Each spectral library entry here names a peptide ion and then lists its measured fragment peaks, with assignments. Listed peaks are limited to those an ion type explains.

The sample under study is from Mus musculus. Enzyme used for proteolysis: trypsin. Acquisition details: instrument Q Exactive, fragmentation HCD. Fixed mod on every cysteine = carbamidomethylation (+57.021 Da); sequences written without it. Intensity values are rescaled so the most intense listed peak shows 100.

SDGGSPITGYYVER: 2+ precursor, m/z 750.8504
Mz = 115.050 rel_int = 5 label = int GG
Mz = 136.075 rel_int = 11 label = imm. Y
Mz = 145.060 rel_int = 4 label = int GS
Mz = 173.055 rel_int = 4 label = int DG
Mz = 175.071 rel_int = 7 label = a2
Mz = 175.118 rel_int = 19 label = y1
Mz = 183.149 rel_int = 37 label = int PI-28
Mz = 202.081 rel_int = 11 label = int GGS
Mz = 203.065 rel_int = 11 label = b2
Mz = 211.143 rel_int = 13 label = int PI
Mz = 230.076 rel_int = 4 label = int DGG
Mz = 260.087 rel_int = 4 label = b3
Mz = 298.175 rel_int = 4 label = int SPI
Mz = 299.098 rel_int = 9 label = b4-18
Mz = 304.161 rel_int = 5 label = y2
Mz = 312.191 rel_int = 10 label = int PIT
Mz = 317.108 rel_int = 10 label = b4
Mz = 386.130 rel_int = 15 label = b5-18
Mz = 403.229 rel_int = 8 label = y3
Mz = 404.141 rel_int = 9 label = b5
Mz = 483.183 rel_int = 5 label = b6-18
Mz = 549.284 rel_int = 4 label = y9^2
Mz = 566.293 rel_int = 11 label = y4
Mz = 729.353 rel_int = 6 label = y5
Mz = 786.378 rel_int = 39 label = y6
Mz = 887.424 rel_int = 74 label = y7
Mz = 1000.504 rel_int = 14 label = y8
Mz = 1097.559 rel_int = 100 label = y9
Mz = 1184.589 rel_int = 8 label = y10
Mz = 1298.639 rel_int = 4 label = y12
How sure: 0.99